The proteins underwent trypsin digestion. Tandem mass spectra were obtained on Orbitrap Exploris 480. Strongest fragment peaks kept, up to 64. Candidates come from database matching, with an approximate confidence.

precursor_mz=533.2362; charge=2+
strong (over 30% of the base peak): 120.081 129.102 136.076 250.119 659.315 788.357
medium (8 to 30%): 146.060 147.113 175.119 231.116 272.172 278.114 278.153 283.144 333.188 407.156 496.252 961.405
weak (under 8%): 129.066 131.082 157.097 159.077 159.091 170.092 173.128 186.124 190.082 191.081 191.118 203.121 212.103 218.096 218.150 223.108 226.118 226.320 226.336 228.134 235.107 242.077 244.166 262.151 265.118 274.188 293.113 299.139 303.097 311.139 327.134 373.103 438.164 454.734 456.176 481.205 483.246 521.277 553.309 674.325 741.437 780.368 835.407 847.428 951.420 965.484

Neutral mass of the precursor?
1064.458 Da [(m/z − 1.00728) × 2].

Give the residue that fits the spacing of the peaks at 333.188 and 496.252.
The gap equals 163.064 and corresponds to tyrosine (Y), which has a residue mass of 163.063.

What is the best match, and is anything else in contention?
NYEYYASR [99%]

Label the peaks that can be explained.
  175.119 y1 +R
  262.151 y2 +S
  333.188 y3 +A
  496.252 y4 +Y
  659.315 y5 +Y
  788.357 y6 +E
  951.420 y7 +Y
  278.114 b2 +NY
  407.156 b3 +E
  250.119 a2
  131.082 int. AS-CO
  159.077 int. AS
  235.107 int. YA
  265.118 int. YE-CO
  293.113 int. YE
  299.139 int. YY-CO
  327.134 int. YY
  438.164 int. YEY-H2O
  456.176 int. YEY
  136.076 imm(Y)